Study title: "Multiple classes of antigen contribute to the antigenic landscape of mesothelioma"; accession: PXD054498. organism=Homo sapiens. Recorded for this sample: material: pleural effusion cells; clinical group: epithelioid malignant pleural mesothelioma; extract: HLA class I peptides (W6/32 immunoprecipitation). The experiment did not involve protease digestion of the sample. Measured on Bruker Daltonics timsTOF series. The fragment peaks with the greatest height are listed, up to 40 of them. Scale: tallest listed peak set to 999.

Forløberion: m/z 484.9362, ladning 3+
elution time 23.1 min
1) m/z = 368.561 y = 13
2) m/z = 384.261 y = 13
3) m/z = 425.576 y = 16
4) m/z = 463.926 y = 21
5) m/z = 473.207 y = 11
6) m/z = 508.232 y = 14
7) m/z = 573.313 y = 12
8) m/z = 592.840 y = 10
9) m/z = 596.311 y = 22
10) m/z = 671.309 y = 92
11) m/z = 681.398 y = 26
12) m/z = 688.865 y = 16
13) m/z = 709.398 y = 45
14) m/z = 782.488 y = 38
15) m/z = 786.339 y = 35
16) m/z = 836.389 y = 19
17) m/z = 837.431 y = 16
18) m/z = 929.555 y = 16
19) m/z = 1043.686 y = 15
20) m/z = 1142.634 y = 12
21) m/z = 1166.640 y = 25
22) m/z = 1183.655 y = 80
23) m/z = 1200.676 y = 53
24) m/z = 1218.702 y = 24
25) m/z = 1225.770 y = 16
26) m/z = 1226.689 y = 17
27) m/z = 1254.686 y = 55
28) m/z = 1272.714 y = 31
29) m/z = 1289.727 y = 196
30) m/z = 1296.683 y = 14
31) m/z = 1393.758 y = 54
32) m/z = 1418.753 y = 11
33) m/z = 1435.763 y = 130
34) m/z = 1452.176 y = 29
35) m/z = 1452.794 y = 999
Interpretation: RLRLKDFRDAY
Conf.: 0.99
Other contenders: nothing close
Calculated monoisotopic mass: 1451.7997 Da; Error: -8.9 ppm; Precursor neutral mass: 1451.787 Da
Labelled peaks:
y5: 671.309
y6: 786.339
y10: 1296.683
b6: 782.488
b7: 929.555
b9: 1200.676
b9-NH3: 1183.655
b10-NH3: 1254.686
p: 1452.794